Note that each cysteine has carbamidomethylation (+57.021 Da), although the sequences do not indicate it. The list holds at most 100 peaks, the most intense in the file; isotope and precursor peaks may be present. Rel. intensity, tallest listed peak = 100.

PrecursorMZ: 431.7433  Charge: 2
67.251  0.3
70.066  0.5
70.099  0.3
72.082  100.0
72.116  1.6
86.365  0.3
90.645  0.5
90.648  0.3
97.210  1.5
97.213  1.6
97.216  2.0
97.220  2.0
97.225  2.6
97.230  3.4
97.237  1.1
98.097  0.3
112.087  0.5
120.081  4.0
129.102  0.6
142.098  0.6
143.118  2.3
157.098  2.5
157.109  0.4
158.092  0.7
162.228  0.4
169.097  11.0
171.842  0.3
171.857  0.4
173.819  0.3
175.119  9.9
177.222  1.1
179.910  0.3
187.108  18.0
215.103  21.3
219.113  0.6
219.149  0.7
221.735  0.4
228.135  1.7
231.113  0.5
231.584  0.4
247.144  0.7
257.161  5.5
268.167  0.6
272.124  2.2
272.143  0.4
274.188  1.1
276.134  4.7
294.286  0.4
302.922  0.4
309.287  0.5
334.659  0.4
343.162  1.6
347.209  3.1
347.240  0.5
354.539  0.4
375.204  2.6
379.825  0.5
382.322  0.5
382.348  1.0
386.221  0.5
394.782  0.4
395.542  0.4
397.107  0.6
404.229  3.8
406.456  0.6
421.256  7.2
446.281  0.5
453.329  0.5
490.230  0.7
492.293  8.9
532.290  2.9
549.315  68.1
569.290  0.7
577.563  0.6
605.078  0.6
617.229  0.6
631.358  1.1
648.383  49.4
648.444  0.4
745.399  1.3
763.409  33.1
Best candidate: VDVGAFVR (prob. 99%)
Formula: C39H63N11O11
Calculated monoisotopic mass: 861.4709 Da
Protein match: Cytoplasmic filament protein A (cfpA, Q9RR47)
Location: 174-181
Precursor neutral mass: 861.472 Da
Order not fixed by the main ion series: none
What each peak is:
175.12  y1 +R
274.19  y2 +V
421.26  y3 +F
492.29  y4 +A
549.32  y5 +G
648.38  y6 +V
763.41  y7 +D
215.10  b2 +VD
157.11  y1-H2O
158.09  y1-NH3
257.16  y2-NH3
404.23  y3-NH3
532.29  y5-NH3
631.36  y6-NH3
745.40  y7-H2O
187.11  a2
129.10  VG-CO internal
157.10  VG internal
219.11  AF internal
219.15  FV-CO internal
228.14  VGA internal
247.14  FV internal
272.12  DVG internal
276.13  GAF internal
343.16  DVGA internal
375.20  VGAF internal
72.08  V immonium
112.09  R-NH3 immonium
120.08  F immonium

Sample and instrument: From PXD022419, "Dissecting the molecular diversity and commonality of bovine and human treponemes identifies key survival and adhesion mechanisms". The sample: organism: Treponema phagedenis; material: cell pellet. The digesting enzyme was trypsin. Instrument of acquisition: Q Exactive.